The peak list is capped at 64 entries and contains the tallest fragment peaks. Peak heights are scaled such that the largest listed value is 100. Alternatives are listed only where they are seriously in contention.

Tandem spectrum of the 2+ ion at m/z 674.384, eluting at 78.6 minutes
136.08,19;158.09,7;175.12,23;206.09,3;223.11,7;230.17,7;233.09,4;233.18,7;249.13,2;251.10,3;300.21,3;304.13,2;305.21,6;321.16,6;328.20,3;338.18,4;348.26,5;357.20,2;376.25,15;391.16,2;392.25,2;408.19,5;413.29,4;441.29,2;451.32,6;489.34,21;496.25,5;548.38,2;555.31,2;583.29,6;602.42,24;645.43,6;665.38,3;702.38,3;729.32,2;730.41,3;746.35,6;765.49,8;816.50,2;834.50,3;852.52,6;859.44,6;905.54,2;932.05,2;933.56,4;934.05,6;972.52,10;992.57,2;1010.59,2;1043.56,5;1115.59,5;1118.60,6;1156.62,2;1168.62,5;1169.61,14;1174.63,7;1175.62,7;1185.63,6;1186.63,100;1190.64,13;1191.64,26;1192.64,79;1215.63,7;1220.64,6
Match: (tmtpro)-ALIYSASYR
ID confidence: confident, 99%
Other candidates: none
PTMs: a TMTpro tag on the N-terminus; Theoretical neutral mass: 1346.7519 Da; Explained intensity: 34%; Protein's organism: Mus musculus; Observed mass: 1346.753 Da; Order taken from the database: A6-S7
Fragment ions:
- Y immonium, 136.08
- y1-NH3, 158.09
- y1, 175.12
- cleaved tag, 305.21
- y2-NH3, 321.16
- y2, 338.18
- a1, 348.26
- b1, 376.25
- y3-NH3, 408.19
- b2, 489.34
- y4, 496.25
- y5, 583.29
- b3, 602.42
- p-H2O(2+), 665.38
- y6-NH3, 729.32
- y6, 746.35
- b4, 765.49
- b5-H2O, 834.50
- b5, 852.52
- y7, 859.44
- b6-H2O, 905.54
- y8, 972.52
- b7-H2O, 992.57
- b7, 1010.59

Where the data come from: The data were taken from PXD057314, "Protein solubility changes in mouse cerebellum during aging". Organism of origin: Mus musculus. Sample details: run type: fraction series; material: cerebellum; fraction: 20. Proteins were proteolysed with trypsin. Run on Orbitrap Exploris 480, fragmented with HCD.